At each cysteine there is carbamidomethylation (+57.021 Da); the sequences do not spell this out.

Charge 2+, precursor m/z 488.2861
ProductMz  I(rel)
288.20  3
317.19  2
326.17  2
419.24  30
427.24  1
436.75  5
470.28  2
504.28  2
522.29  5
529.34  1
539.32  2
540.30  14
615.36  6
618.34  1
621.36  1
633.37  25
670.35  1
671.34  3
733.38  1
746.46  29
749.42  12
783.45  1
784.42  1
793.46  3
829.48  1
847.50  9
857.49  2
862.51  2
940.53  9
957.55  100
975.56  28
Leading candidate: QTLK[+86.0368]MIR, probability 0.90
Elemental formula: C42H78N12O12S
Calculated mass: 974.5583 Da
Matched intensity: 51%
Protein: Large ribosomal subunit protein eL30 (Rpl30, P62889)
Species: Mus musculus
Fragment assignments: 288.20 (y2); 317.19 (y4++); 326.17 (b3-NH3); 419.24 (y3); 539.32 (b4-H2O); 540.30 (b4-NH3); 615.36 (y4-H2O); 633.37 (y4); 670.35 (b5-H2O); 671.34 (b5-NH3); 746.46 (y5); 783.45 (b6-H2O); 784.42 (b6-NH3); 847.50 (y6); 975.56 (p)

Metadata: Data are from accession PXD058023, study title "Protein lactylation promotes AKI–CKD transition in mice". The sample originates from Mus musculus. Sample conditions: material: kidney. Digest: trypsin. Data acquired on timsTOF Pro. These are deconvoluted peaks, so an ion of higher charge, the precursor included, can appear at its 1+ m/z.